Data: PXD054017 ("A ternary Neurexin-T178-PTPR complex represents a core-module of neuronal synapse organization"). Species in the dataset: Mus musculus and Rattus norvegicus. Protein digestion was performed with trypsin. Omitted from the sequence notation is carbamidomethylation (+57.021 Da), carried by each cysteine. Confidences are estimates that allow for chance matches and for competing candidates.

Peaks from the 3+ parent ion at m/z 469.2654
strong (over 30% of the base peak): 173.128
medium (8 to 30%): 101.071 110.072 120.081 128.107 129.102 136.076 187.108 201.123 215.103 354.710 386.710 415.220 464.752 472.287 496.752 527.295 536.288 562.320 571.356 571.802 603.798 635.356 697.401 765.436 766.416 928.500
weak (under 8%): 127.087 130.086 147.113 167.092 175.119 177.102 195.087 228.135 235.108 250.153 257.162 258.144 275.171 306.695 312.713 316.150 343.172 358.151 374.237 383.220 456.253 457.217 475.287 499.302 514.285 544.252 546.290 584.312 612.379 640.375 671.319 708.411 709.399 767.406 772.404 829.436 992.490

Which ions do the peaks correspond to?
147.113: y1
275.171: y2
374.237: y3
475.287: y4
562.320: y5
709.399: y6
766.416: y7
343.172: b3
456.253: b4
527.295: b5
640.375: b6
697.401: b7
129.102: y1-H2O
130.086: y1-NH3
257.162: y2-H2O
258.144: y2-NH3
499.302: a5
612.379: a6
101.071: immonium Q
120.081: immonium F

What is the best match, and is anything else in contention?
ADRLAIGFSTVQK
How sure: 0.99
Another precursor seems to contribute: TVDVYGHVTLM(ox)R, charge 3, m/z 469.57; its peaks: y1 175.119, b2 201.123, b3 316.150, b4 415.220, y4 536.288, y5 635.356, y7 829.436